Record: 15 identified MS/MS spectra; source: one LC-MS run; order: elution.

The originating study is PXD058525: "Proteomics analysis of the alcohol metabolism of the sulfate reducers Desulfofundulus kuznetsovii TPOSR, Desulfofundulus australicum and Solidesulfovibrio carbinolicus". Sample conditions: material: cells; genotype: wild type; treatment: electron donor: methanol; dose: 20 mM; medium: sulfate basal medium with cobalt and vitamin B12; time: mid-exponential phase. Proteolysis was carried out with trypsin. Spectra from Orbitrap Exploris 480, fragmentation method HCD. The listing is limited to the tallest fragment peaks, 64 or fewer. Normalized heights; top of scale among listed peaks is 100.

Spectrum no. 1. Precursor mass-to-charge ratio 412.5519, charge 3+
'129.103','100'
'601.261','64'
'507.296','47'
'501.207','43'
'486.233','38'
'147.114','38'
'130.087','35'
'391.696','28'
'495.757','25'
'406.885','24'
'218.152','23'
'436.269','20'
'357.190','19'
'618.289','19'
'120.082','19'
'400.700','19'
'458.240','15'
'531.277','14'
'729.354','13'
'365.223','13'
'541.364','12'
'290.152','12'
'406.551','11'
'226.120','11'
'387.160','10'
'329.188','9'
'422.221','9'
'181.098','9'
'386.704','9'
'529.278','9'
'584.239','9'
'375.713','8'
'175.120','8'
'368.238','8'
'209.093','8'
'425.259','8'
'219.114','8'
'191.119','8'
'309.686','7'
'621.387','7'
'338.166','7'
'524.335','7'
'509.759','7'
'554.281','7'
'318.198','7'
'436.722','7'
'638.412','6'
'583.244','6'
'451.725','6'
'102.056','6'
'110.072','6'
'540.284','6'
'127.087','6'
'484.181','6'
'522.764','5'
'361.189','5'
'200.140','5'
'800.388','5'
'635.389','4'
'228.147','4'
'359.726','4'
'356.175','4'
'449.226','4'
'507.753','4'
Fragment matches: y1-H2O at 129.10, b5 at 601.26, y5 at 507.30, b4 at 486.23, y1 at 147.11, y1-NH3 at 130.09, b7-H2O(2+) at 391.70, y9-H2O(2+) at 495.76, y2 at 218.15, b3 at 357.19, immonium F at 120.08, b7(2+) at 400.70, a4 at 458.24, y10-H2O(2+) at 531.28, b6 at 729.35, y3 at 365.22, int. AAF at 290.15, prec-H2O(3+) at 406.55, b5-NH3 at 584.24, y7(2+) at 375.71, int. AF at 219.11, int. AF-CO at 191.12, y6-NH3(2+) at 309.69, b9(2+) at 509.76, y6(2+) at 318.20, b5-H2O at 583.24, immonium E at 102.06, int. AAFA at 361.19, y2-H2O at 200.14, b7 at 800.39, y6 at 635.39, b2 at 228.15, b6-H2O(2+) at 356.18
Top candidate: RAEEDKAAFAK, 0.99
Molecular formula: C53H86N16O18
Calculated mass: 1234.6306 Da
Matched intensity: 67%
Order not fixed by the main ion series: R1-A2

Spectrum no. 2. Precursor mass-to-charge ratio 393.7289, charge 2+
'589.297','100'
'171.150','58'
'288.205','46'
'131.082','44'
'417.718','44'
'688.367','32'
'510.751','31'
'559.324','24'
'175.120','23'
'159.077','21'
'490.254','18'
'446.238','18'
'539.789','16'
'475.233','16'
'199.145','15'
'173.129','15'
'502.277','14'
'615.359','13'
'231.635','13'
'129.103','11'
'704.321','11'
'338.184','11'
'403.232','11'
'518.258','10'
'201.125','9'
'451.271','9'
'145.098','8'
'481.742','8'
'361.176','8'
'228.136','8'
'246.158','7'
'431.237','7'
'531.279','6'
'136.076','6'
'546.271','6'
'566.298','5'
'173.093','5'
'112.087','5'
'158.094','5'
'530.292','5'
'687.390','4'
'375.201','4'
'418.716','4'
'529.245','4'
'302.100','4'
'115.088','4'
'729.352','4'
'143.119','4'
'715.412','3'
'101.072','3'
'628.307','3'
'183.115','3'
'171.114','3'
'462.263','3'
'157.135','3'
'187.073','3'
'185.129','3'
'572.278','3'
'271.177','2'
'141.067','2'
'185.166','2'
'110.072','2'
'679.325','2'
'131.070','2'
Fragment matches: y5 at 559.32, y1 at 175.12, y4 at 446.24, b3 at 228.14, y2 at 246.16, immonium R-NH3 at 112.09, y1-NH3 at 158.09, y3 at 375.20, y7 at 715.41, a2 at 101.07
Top candidate: AGVLAEAR, 0.90
Molecular formula: C33H59N11O11
Calculated mass: 785.4396 Da
Matched intensity: 13%
Order not fixed by the main ion series: G2-V3

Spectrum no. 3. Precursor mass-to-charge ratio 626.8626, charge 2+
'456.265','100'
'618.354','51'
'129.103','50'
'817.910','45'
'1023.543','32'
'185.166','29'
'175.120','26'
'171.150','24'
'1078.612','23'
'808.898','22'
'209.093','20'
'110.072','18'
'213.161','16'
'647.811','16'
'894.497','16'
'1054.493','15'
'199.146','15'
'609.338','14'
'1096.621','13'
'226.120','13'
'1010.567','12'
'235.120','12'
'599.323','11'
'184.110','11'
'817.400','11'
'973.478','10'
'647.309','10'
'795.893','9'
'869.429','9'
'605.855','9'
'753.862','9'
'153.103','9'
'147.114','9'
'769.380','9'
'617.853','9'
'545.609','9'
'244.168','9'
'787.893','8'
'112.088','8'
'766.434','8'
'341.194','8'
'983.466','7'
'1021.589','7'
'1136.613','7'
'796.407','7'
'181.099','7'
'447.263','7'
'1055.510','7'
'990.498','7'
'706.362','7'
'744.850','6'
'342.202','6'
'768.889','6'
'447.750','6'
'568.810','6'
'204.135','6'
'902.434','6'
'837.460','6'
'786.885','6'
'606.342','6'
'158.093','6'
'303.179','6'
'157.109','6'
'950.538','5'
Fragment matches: y8(2+) at 456.27, prec-NH3(2+) at 618.35, y9-NH3 at 1023.54, a2 at 185.17, y1 at 175.12, b10 at 1078.61, b2 at 213.16, y8-NH3 at 894.50, b5-NH3 at 609.34, prec-H2O(2+) at 617.85, immonium R-NH3 at 112.09, y7-NH3 at 766.43, b9 at 1021.59, y10-NH3 at 1136.61, b3 at 342.20, y8-NH3(2+) at 447.75, y10-NH3(2+) at 568.81, b7 at 837.46, y1-NH3 at 158.09, y3 at 303.18, y1-H2O at 157.11, b8 at 950.54
Top candidate: VLEQRPNLAGR, 0.99
Molecular formula: C53H93N19O16
Calculated mass: 1251.7048 Da
Matched intensity: 44%
Order not fixed by the main ion series: V1-L2, Q4-N7

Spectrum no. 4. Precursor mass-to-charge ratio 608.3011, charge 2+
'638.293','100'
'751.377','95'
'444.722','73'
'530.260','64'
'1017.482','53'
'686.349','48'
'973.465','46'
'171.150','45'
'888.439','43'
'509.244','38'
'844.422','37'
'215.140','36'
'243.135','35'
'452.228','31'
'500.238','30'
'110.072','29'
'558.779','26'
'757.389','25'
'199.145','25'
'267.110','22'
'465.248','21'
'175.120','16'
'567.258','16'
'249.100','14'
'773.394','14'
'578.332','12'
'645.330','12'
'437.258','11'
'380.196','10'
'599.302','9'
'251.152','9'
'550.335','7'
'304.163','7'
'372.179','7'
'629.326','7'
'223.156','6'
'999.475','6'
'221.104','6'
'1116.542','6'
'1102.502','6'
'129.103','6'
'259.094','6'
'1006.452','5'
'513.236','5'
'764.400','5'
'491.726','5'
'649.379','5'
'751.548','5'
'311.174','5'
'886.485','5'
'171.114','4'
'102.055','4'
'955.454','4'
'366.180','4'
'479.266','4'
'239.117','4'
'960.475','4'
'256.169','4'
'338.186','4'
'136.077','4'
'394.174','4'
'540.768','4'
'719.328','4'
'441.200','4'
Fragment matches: y4 at 530.26, y6 at 686.35, y9 at 973.47, y8 at 844.42, a2 at 215.14, b2 at 243.14, y7 at 757.39, y1 at 175.12, y2 at 304.16, b3 at 372.18, y5 at 629.33, y10 at 1102.50, y4-NH3 at 513.24, immonium E at 102.06, y9-H2O at 955.45, b4-H2O at 441.20
Top candidate: LEESAGVPEER, 0.99
Molecular formula: C50H82N14O21
Calculated mass: 1214.5779 Da
Matched intensity: 29%
Order not fixed by the main ion series: P8-E9
Further peaks fit a co-eluting peptide: VVEHLADNYR [z=2] - b2 at 199.15, y2 at 338.19, y3 at 452.23, b4 at 465.25, y4 at 567.26, b5 at 578.33, y5 at 638.29, y6 at 751.38, b7 at 764.40, y7 at 888.44, y8 at 1017.48

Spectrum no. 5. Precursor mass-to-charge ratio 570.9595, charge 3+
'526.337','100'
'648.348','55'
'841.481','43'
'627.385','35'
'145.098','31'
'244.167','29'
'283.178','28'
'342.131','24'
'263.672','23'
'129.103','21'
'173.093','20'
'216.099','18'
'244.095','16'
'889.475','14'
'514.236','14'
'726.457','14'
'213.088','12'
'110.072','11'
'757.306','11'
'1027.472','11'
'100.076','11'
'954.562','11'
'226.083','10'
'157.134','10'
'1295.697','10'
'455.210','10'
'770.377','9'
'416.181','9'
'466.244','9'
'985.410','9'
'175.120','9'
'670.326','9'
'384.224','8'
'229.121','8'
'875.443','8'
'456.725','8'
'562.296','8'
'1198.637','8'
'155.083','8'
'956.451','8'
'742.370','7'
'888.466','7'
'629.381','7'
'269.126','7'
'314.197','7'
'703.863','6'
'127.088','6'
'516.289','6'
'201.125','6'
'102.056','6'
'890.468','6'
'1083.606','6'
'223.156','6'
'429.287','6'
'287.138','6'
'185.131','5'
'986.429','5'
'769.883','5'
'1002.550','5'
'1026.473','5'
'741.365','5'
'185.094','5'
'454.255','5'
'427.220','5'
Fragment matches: y5 at 526.34, y12(2+) at 648.35, y8 at 841.48, y6 at 627.39, a2 at 145.10, y2 at 244.17, int. PGK at 283.18, int. EPD at 342.13, y5(2+) at 263.67, y1-H2O at 129.10, b2 at 173.09, int. TN at 216.10, int. NE at 244.10, y7 at 726.46, int. PD at 213.09, b7 at 757.31, y9 at 954.56, int. NE-H2O at 226.08, y12 at 1295.70, b4 at 416.18, b9 at 985.41, int. TPGK at 384.22, int. ID at 229.12, y11 at 1198.64, b2-H2O at 155.08, b3-H2O at 269.13, y6(2+) at 314.20, y13-H2O(2+) at 703.86, int. VT at 201.13, immonium E at 102.06, y10 at 1083.61, y4 at 429.29, b3 at 287.14, y14(2+) at 769.88, int. PD-CO at 185.09
Top candidate: ATNEPDEIDVTPGKPK, 0.99
Molecular formula: C73H119N19O28
Calculated mass: 1709.8472 Da
Matched intensity: 73%
Order not fixed by the main ion series: A1-T2, G13-K14, P15-K16

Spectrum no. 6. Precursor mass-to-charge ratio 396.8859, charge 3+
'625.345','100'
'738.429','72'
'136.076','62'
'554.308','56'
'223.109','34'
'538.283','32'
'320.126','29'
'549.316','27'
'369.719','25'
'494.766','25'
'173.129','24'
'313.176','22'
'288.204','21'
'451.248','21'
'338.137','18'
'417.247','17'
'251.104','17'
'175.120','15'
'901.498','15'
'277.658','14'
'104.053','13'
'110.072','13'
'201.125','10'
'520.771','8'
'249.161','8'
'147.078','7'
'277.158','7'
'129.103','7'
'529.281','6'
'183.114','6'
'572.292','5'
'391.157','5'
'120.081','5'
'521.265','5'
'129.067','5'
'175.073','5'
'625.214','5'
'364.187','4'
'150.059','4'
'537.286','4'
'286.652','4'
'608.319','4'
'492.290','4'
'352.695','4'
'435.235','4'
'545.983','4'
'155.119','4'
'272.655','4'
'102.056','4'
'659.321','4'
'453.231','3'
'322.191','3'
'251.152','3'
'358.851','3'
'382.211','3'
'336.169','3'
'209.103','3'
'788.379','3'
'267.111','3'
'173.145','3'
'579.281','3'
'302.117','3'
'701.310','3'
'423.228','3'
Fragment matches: y5 at 625.35, y6 at 738.43, immonium Y at 136.08, y4 at 554.31, int. SY-CO at 223.11, y9(2+) at 538.28, int. SSY-H2O at 320.13, y6(2+) at 369.72, y8(2+) at 494.77, a2 at 173.13, y5(2+) at 313.18, y2 at 288.20, y7(2+) at 451.25, int. SSY at 338.14, y3 at 417.25, int. SY at 251.10, y1 at 175.12, y7 at 901.50, y4(2+) at 277.66, immonium H at 110.07, b2 at 201.13, int. YL-CO at 249.16, int. SS-CO at 147.08, int. YL at 277.16, y9-H2O(2+) at 529.28, b2-H2O at 183.11, int. SS at 175.07, int. SYL at 364.19, y4-NH3 at 537.29, y5-NH3 at 608.32, immonium E at 102.06, int. LAH at 322.19, int. AH at 209.10, int. HE at 267.11
Top candidate: LSSYLAHELR, 0.99
Molecular formula: C53H85N15O16
Calculated mass: 1187.6299 Da
Matched intensity: 82%
Order not fixed by the main ion series: none

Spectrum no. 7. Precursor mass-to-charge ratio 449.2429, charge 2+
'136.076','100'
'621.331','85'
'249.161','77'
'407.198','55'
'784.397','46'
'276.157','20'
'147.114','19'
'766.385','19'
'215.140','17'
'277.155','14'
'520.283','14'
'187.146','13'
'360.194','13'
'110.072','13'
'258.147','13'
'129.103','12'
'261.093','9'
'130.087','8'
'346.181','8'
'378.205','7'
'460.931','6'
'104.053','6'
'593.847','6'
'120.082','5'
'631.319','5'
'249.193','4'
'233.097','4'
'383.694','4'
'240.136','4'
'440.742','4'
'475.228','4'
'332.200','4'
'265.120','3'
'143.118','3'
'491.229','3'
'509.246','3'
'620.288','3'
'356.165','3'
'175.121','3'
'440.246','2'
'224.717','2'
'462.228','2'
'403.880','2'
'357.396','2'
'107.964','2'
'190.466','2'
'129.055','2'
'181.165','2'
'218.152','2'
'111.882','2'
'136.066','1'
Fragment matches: immonium Y at 136.08, y5 at 621.33, a2 at 249.16, y3 at 407.20, y6 at 784.40, y2 at 276.16, y1 at 147.11, y6-H2O at 766.39, int. TI at 215.14, b2 at 277.16, y4 at 520.28, int. TI-CO at 187.15, b3-H2O at 360.19, y2-H2O at 258.15, y1-H2O at 129.10, int. ME at 261.09, y1-NH3 at 130.09, int. TIM at 346.18, b3 at 378.21, immonium M at 104.05, int. ME-CO at 233.10, y6-H2O(2+) at 383.69, int. TIME at 475.23, int. YT at 265.12, int. YTIM at 509.25
Top candidate: LYTIMEK, 0.99
Molecular formula: C41H68N8O12S
Calculated mass: 896.4677 Da
Matched intensity: 86%
Order not fixed by the main ion series: none

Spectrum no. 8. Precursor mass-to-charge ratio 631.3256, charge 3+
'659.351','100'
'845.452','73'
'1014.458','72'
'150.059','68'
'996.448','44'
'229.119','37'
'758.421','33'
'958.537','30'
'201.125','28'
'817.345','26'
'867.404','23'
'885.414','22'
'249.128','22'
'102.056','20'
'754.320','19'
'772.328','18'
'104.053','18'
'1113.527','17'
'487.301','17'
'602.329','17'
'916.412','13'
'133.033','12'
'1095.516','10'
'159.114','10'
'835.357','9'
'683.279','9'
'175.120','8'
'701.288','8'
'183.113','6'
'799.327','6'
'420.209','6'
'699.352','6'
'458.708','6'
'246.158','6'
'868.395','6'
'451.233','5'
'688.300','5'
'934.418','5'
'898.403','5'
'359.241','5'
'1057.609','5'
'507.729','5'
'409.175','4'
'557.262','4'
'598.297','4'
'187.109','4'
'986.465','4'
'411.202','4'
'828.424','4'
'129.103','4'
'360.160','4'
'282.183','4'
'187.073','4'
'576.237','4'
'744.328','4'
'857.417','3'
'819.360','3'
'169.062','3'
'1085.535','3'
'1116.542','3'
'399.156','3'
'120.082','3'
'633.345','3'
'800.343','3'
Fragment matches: y6 at 659.35, y8 at 845.45, b2 at 229.12, y7 at 758.42, y9 at 958.54, a2 at 201.13, b8-H2O at 817.35, immonium E at 102.06, immonium M at 104.05, y4 at 487.30, y5 at 602.33, b9-H2O at 916.41, int. SV-CO at 159.11, b8 at 835.36, y1 at 175.12, y2 at 246.16, b9 at 934.42, y3 at 359.24, y10 at 1057.61, y17(3+) at 598.30, int. SV at 187.11, y8-NH3 at 828.42, b3 at 360.16, b5 at 576.24
Top candidate: VEMSETGTVLSVGDQIAR, 0.99
Molecular formula: C78H134N22O30S
Calculated mass: 1890.9357 Da
Matched intensity: 51%
Order not fixed by the main ion series: S4-E5, T6-T8

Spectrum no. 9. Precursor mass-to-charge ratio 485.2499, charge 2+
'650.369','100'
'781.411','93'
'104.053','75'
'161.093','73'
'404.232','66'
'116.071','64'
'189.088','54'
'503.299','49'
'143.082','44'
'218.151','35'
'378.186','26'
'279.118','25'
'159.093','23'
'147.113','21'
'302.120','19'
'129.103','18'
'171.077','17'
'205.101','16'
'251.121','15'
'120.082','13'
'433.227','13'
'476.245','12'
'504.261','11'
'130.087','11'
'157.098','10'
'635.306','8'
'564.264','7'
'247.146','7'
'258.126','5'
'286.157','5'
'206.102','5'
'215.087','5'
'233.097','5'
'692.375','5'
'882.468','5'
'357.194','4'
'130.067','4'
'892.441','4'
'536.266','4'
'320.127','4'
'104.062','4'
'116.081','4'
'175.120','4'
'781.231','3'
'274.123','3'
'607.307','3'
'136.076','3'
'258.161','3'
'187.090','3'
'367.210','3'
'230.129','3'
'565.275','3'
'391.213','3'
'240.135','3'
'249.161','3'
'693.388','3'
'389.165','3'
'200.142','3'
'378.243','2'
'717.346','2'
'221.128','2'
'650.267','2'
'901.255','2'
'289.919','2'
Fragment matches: y5 at 650.37, y6 at 781.41, immonium M at 104.05, a2 at 161.09, y3 at 404.23, b2 at 189.09, y4 at 503.30, y2 at 218.15, int. MFV at 378.19, int. MF at 279.12, immonium W at 159.09, y1 at 147.11, b3-H2O at 302.12, y1-H2O at 129.10, b2-H2O at 171.08, int. TM-CO at 205.10, int. MF-CO at 251.12, immonium F at 120.08, int. FVW at 433.23, prec-H2O(2+) at 476.25, int. FVWA at 504.26, y1-NH3 at 130.09, int. MFVW at 564.26, int. FV at 247.15, int. WA at 258.13, int. VW at 286.16, int. TM-H2O at 215.09, int. TM at 233.10, y7 at 882.47, int. VWA at 357.19, b3 at 320.13, int. VW-CO at 258.16, int. WA-CO at 230.13, y6(2+) at 391.21, y2-H2O at 200.14
Top candidate: STMFVWAK, 0.99
Molecular formula: C46H68N10O11S
Calculated mass: 968.4790 Da
Matched intensity: 80%
Order not fixed by the main ion series: none

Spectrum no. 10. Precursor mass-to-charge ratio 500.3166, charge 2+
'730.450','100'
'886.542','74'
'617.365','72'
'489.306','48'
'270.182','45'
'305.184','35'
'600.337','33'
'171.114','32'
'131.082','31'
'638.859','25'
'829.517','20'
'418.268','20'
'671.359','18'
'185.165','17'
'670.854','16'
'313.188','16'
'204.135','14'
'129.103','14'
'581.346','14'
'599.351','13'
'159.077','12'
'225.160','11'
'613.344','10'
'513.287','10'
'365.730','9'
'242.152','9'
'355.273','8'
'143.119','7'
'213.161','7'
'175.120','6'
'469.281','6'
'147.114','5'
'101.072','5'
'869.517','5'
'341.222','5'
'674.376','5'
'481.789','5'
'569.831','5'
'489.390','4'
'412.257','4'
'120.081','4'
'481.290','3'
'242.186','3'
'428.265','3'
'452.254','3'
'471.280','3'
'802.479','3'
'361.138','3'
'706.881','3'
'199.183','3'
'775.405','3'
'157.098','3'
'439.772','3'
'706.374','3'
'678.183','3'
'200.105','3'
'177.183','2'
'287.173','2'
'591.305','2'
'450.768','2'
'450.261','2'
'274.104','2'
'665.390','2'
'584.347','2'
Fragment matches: y7 at 730.45, y9 at 886.54, y6 at 617.37, y5 at 489.31, b3 at 270.18, y3 at 305.18, y6-NH3 at 600.34, b2 at 171.11, int. TG-CO at 131.08, y8 at 829.52, y4 at 418.27, int. VI-CO at 185.17, int. IQA at 313.19, y2 at 204.14, y1-H2O at 129.10, y6-H2O at 599.35, int. TG at 159.08, y7(2+) at 365.73, int. IQ at 242.15, a2 at 143.12, int. VI at 213.16, y1 at 147.11, immonium Q at 101.07, y9-NH3 at 869.52, int. VIQ at 341.22, int. VIQA at 412.26, a3 at 242.19, int. GV at 157.10, int. QA at 200.11, y3-H2O at 287.17
Top candidate: LGVIQALTGK, 0.99
Molecular formula: C45H82N12O13
Calculated mass: 998.6124 Da
Matched intensity: 77%
Order not fixed by the main ion series: none

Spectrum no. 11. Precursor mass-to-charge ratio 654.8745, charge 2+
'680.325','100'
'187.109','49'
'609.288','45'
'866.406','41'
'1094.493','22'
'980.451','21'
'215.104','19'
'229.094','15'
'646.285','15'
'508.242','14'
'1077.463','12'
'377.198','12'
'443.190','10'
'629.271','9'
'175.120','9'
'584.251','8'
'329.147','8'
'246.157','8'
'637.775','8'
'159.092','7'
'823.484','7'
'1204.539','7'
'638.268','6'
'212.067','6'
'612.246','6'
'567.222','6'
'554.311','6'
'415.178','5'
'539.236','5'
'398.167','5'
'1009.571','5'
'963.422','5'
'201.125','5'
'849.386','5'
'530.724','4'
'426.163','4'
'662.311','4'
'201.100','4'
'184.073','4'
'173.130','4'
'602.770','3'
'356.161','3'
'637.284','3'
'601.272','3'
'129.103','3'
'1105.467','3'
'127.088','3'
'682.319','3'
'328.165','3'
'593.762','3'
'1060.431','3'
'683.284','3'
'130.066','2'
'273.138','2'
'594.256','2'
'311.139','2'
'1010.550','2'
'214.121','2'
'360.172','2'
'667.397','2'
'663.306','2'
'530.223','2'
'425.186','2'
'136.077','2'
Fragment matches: y1 at 175.12, immonium W at 159.09, y9 at 823.48, y6 at 554.31, y10 at 1009.57, b2 at 201.13, a2 at 173.13, y7 at 667.40
Top candidate: TVVWGVLPAGPGR, 0.90
Molecular formula: C61H97N17O15
Calculated mass: 1307.7350 Da
Matched intensity: 7%
Order not fixed by the main ion series: T1-V2, G5-V6, P8-G12
Further peaks fit a co-eluting peptide: DVNNWATMMAR [z=2] - b2 at 215.10, y2 at 246.16, b3 at 329.15, y3 at 377.20, b4 at 443.19, y4 at 508.24, y5 at 609.29, b5 at 629.27, y6 at 680.33, y7 at 866.41, y8 at 980.45, y9 at 1094.49

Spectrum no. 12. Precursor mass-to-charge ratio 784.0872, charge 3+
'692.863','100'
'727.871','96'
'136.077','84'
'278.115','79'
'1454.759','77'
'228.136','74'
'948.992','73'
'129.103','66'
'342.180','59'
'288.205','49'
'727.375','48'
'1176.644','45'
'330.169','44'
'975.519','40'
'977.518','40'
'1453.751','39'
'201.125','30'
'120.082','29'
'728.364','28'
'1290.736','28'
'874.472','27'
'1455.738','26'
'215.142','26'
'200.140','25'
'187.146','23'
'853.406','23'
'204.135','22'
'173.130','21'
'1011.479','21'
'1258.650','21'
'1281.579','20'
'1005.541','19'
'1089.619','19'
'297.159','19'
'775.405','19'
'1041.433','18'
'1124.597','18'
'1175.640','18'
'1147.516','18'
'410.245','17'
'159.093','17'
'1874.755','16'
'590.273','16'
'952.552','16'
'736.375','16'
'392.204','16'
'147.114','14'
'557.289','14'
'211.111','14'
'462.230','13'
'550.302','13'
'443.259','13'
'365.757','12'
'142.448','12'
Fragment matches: b2 at 228.14, y1-H2O at 129.10, b3 at 342.18, y13(2+) at 727.38, int. SLE at 330.17, y13 at 1453.75, immonium F at 120.08, a2 at 200.14, y8 at 853.41, y14-NH3(2+) at 775.41, y1 at 147.11, b2-NH3 at 211.11, y5 at 550.30
Top candidate: INNLSLEIPVFEKTSDAFANK, 0.90
Molecular formula: C106H168N26O34
Calculated mass: 2349.2216 Da
Matched intensity: 27%
Order not fixed by the main ion series: I1-N2, L4-I8, P9-K13, T14-D16, A17-N20

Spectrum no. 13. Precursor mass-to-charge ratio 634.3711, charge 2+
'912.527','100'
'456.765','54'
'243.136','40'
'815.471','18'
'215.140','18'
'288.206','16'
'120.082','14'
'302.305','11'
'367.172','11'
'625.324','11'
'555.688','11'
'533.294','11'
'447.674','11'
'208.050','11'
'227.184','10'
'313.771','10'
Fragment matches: y8 at 912.53, y8(2+) at 456.77, b2 at 243.14, y7 at 815.47, a2 at 215.14, y2 at 288.21, int. PGLLED at 625.32
Top candidate: ELLPGLLEDLR, 0.90
Molecular formula: C57H98N14O18
Calculated mass: 1266.7184 Da
Matched intensity: 72%
Order not fixed by the main ion series: E1-L2, G5-D9, L10-R11

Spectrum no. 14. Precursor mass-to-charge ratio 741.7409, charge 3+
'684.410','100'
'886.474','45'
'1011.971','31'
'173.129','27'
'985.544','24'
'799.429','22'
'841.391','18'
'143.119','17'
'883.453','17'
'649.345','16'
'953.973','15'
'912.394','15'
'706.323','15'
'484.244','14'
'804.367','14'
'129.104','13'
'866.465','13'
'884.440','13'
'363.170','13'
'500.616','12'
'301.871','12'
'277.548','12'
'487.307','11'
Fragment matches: y6 at 684.41, y8 at 886.47, y9 at 985.54, y7 at 799.43, a2 at 143.12, b9 at 883.45
Top candidate: GLNAEEVAVLLEVSDPALLDR, 0.90
Molecular formula: C97H163N25O34
Calculated mass: 2222.1794 Da
Matched intensity: 46%
Order not fixed by the main ion series: G1-V9, L10-E12, P16-R21

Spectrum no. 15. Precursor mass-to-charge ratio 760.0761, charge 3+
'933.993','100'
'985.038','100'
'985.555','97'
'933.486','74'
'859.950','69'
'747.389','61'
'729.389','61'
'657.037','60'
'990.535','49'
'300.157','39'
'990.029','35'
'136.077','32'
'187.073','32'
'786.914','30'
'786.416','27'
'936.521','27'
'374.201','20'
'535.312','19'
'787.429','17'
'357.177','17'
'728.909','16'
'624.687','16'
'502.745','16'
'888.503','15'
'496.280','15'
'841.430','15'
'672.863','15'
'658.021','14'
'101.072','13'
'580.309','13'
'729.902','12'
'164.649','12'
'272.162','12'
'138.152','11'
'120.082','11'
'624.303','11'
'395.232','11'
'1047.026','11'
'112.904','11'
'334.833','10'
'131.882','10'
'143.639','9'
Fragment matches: y16(2+) isotope at 933.99, y16(2+) at 933.49, y15(2+) at 859.95, y6 at 747.39, y6-H2O at 729.39, y17(2+) isotope at 990.54, b3 at 300.16, y17(2+) at 990.03, b2 at 187.07, y14(2+) isotope at 786.91, y14(2+) at 786.42, y6(2+) at 374.20, y4 at 535.31, y13(2+) at 728.91, int. PLLGD at 496.28, a3 at 272.16, immonium F at 120.08, b4-H2O at 395.23
Top candidate: EGILFFDITPLLGDPDGFRR, 0.90
Molecular formula: C106H160N26O30
Calculated mass: 2277.1794 Da
Matched intensity: 55%
Order not fixed by the main ion series: E1-G2, I8-D14, P15-D16, G17-R20